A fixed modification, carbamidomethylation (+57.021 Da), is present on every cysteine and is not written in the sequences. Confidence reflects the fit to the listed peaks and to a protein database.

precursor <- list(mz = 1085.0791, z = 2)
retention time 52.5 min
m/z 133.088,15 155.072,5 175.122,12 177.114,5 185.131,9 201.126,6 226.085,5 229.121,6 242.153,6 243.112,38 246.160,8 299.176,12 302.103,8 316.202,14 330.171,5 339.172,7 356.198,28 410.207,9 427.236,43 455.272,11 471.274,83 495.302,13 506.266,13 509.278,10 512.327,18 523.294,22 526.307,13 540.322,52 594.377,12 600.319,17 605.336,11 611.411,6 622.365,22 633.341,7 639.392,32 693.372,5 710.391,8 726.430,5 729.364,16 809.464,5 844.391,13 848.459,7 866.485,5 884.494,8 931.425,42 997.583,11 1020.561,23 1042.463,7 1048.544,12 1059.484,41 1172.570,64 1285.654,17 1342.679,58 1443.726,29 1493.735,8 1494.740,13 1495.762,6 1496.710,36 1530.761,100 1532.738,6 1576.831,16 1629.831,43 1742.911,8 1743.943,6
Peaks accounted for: 175.122: y1, 246.160: y2, 471.274: y4, 600.319: y5, 729.364: y6, 844.391: y7, 931.425: y8, 1059.484: y9, 1172.570: y10, 1285.654: y11, 1342.679: y12, 1443.726: y13, 1530.761: y14, 1629.831: y15, 1742.911: y16, 185.131: b2, 299.176: b3, 427.236: b4, 540.322: b5, 639.392: b6, 726.430: b7, 884.494: b9, 997.583: b10, 1042.463: y9-NH3, 410.207: b4-NH3, 523.294: b5-NH3, 622.365: b6-NH3, 809.464: b8-H2O, 866.485: b9-H2O, 512.327: a5, 242.153: internal QL, 243.112: internal NQ, 356.198: internal LNQ
Best hit: ALNQLVSTGILQSDEEPQAR
How sure: very high
Modifications: none | Intensity explained: 73% | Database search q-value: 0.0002

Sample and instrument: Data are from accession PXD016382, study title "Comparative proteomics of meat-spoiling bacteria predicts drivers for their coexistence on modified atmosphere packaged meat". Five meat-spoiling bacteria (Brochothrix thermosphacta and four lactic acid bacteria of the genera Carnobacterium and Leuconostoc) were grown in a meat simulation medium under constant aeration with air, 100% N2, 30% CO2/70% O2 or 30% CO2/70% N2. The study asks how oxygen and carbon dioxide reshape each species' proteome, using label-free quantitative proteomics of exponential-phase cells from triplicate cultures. Sample details: material: bacterial cells; medium: meat simulation medium; time: exponential growth phase. Enzymatic digestion was performed using trypsin. Spectra from Q Exactive HF-X, fragmentation method HCD.